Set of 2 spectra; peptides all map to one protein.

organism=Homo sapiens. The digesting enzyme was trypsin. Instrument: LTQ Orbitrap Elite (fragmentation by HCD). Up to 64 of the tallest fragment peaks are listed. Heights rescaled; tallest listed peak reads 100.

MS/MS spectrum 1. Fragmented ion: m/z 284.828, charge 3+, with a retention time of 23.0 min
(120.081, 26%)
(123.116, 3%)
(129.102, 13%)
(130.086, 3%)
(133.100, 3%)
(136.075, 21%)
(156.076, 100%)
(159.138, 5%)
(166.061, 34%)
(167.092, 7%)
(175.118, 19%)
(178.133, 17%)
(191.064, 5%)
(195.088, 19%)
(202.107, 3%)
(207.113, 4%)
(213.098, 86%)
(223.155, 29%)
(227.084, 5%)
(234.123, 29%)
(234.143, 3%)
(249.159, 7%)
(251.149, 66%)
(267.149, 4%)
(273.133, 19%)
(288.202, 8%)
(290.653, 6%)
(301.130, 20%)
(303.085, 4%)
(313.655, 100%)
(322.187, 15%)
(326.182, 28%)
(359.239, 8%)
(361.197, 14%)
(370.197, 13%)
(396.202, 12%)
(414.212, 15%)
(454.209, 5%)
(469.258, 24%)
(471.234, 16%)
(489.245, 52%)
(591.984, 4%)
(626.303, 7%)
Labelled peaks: 313.655 = y5²⁺, 156.076 = y1, 213.098 = y2, 251.149 = internal LH, 489.245 = y4, 223.155 = internal LH-CO, 326.182 = y3, 136.075 = immonium Y, 301.130 = internal HY, 195.088 = y2-H2O, 273.133 = internal HY-CO, 471.234 = y4-H2O, 414.212 = internal LHY, 370.197 = y6²⁺, 626.303 = y5
Matches:
* LLHYLGH (0.99)

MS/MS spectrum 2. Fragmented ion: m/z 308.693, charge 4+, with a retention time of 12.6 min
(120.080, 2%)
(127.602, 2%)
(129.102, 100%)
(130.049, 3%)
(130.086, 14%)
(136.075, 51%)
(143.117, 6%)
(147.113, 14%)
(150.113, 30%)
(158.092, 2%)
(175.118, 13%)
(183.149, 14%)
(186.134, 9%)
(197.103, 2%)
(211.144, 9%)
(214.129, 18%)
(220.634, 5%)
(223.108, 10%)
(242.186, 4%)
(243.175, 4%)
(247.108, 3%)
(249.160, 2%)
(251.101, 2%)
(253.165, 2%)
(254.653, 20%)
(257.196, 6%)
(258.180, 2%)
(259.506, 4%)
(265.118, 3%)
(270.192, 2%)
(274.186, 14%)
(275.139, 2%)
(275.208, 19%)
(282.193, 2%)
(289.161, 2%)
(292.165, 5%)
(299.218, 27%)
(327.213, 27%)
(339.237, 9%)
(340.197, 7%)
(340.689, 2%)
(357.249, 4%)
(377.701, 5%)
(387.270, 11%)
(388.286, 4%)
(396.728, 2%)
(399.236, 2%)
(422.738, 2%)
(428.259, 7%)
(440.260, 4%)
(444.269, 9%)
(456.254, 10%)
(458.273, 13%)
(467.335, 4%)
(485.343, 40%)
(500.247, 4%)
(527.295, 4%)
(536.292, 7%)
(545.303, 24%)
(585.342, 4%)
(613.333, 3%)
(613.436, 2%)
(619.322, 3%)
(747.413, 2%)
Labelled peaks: 129.102 = y1-H2O, 136.075 = immonium Y, 485.343 = y4, 299.218 = a2, 327.213 = b2, 275.208 = y2, 214.129 = b1, 130.086 = y1-NH3, 147.113 = y1, 183.149 = internal PI-CO, 456.254 = b3, 444.269 = y7-H2O²⁺, 339.237 = internal KPI, 186.134 = a1, 211.144 = internal PI, 428.259 = a3, 257.196 = y2-H2O, 292.165 = internal YK, 388.286 = y3, 259.506 = y6³⁺, 242.186 = internal IK, 243.175 = y4²⁺, 467.335 = y4-H2O, 619.322 = b4, 747.413 = b5, 258.180 = y2-NH3, 422.738 = b6²⁺, 613.436 = y5
Matches:
* [+57.0215]-RLEYKPIKK (0.85)
* anything else (0.15)

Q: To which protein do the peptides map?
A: Pyruvate carboxylase, mitochondrial (PC, P11498).

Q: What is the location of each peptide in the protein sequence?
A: RLEYKPIKK (31-39), LLHYLGH (500-506).

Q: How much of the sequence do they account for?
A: Residues covered: 16; residues in the protein: 1178; coverage: 1%.